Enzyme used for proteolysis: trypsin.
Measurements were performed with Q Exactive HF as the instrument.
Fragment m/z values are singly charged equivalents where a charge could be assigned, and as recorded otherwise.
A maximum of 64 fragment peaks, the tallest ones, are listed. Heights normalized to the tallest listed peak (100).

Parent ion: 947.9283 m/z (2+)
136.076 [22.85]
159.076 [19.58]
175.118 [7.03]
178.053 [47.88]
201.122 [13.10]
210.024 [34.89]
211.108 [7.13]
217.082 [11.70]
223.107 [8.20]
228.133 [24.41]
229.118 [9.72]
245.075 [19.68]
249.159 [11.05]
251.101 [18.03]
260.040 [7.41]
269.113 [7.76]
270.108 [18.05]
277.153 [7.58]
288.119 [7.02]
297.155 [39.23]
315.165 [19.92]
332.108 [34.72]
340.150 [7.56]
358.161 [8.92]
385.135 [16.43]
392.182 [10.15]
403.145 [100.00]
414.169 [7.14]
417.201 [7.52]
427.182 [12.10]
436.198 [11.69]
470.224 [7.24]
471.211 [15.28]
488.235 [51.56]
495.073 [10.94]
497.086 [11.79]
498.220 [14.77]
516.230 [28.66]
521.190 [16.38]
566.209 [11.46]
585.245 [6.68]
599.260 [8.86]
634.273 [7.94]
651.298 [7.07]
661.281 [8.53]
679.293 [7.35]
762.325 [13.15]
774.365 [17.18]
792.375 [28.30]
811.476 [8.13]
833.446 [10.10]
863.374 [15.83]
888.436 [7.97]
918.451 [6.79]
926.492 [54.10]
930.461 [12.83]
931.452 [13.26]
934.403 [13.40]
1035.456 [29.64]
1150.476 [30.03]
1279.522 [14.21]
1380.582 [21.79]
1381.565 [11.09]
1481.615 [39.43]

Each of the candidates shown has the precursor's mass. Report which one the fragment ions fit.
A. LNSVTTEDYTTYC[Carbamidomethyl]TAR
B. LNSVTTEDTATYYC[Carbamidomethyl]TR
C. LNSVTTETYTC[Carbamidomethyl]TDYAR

LNSVTTEDTATYYC[Carbamidomethyl]TR, choice B. Matched ions (b and y): 8 for A, 13 for B and 7 for C.

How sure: 99%
Ions assigned:
- y1, 175.118
- y3, 436.198
- y4, 599.260
- y5, 762.325
- y6, 863.374
- y7, 934.403
- y8, 1035.456
- y9, 1150.476
- y10, 1279.522
- y11, 1380.582
- y12, 1481.615
- b2, 228.133
- b3, 315.165
- b2-NH3, 211.108
- b3-H2O, 297.155
- internal-DTA-H2O, 270.108
- internal-DTA, 288.119
- immonium Y, 136.076